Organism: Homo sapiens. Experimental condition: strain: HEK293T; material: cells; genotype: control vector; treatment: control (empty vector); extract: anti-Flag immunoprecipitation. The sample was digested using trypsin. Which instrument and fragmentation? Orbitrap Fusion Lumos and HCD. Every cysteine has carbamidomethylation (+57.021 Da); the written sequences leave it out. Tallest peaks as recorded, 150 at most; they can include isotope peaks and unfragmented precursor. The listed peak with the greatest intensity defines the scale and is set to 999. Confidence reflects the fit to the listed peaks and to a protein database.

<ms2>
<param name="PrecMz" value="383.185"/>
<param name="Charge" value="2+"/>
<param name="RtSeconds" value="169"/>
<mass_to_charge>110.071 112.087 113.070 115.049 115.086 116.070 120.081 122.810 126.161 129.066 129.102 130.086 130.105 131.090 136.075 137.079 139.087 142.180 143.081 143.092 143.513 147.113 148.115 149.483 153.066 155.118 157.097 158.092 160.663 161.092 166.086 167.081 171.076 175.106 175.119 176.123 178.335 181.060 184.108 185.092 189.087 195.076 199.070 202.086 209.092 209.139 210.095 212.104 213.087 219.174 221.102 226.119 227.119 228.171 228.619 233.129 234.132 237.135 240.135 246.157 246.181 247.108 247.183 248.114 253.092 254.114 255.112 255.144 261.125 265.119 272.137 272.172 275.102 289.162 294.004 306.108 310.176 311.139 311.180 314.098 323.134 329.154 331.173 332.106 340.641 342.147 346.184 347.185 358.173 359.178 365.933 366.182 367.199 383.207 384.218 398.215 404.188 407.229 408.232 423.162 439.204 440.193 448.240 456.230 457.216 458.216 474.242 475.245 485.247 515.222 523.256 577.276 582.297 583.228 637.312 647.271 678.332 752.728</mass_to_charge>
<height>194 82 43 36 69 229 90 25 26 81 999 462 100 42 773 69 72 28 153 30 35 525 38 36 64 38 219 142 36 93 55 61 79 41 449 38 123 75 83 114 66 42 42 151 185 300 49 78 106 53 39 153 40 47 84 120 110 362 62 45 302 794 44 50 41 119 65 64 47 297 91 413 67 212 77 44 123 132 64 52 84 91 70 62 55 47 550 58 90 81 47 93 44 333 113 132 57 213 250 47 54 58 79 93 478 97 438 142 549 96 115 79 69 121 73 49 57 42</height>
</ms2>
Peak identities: 129.102 -> y_1-18 | 130.086 -> y_1-17 | 130.105 -> y_1-18 13C | 131.090 -> y_1-17 13C | 147.113 -> y_1 | 148.115 -> y_1 13C | 161.092 -> a_2 | 171.076 -> b_2-18 | 189.087 -> b_2 | 228.171 -> y_2-18 | 246.181 -> y_2 | 247.183 -> y_2 13C | 448.240 -> y_4 | 678.332 -> y_6
Putative IDs:
* STESDVK	good
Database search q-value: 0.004
Source protein: Ribosomal biogenesis protein LAS1L (LAS1L, Q9Y4W2)
Protein positions: 235-241
Protein's organism: Homo sapiens
Precursor neutral mass: 764.355 Da
Residues whose order the peaks leave open: S4-D5